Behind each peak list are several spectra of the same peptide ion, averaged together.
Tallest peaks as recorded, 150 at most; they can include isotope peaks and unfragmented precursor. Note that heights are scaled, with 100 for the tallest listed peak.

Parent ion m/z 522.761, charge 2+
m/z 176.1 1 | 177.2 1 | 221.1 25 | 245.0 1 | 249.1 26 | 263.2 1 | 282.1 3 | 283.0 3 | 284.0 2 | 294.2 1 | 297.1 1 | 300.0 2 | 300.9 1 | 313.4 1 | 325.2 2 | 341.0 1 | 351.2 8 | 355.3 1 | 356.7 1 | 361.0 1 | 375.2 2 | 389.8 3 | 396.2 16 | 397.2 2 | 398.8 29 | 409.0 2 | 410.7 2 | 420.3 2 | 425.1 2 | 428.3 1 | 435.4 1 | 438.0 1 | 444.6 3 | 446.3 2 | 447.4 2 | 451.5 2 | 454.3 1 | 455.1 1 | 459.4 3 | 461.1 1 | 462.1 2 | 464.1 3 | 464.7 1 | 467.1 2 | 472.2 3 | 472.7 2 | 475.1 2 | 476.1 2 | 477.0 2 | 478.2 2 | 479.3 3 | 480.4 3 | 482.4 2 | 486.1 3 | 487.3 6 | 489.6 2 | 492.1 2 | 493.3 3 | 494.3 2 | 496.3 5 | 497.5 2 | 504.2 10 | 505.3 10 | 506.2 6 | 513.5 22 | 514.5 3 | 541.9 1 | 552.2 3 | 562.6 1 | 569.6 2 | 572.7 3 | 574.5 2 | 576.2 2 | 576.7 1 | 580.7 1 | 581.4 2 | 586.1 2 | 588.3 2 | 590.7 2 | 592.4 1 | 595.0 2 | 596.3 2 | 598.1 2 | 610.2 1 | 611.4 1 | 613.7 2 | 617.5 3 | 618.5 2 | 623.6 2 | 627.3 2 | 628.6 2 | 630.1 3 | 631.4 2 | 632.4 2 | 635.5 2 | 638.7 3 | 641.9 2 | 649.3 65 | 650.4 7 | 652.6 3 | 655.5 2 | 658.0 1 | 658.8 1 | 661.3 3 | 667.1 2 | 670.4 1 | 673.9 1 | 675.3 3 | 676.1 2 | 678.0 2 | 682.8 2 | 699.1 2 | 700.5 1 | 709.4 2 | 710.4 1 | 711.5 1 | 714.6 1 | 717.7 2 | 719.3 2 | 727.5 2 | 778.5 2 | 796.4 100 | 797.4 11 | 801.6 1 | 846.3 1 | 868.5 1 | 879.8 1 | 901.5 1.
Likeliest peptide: TFFPTFER, confident, 98%
Modifications: none
Calculated monoisotopic mass: 1043.5076 Da
Share of listed intensity explained: 56%
Bonds covered: 3 of 7
Taxon: Schizosaccharomyces pombe
Residues whose order the peaks leave open: T1-F2, T5-R8
Labelled peaks: a2 221.1, b2 249.1, b3 396.2, b3 isotope 397.2, y6^2 398.8, b4 493.3, p-18^2 513.5, y4 552.2, y5 649.3, y5 isotope 650.4, y6 796.4, y6 isotope 797.4

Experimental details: The sample derives from Schizosaccharomyces pombe. The fragments were produced by CID. Fragment tolerance: 0.5 m/z.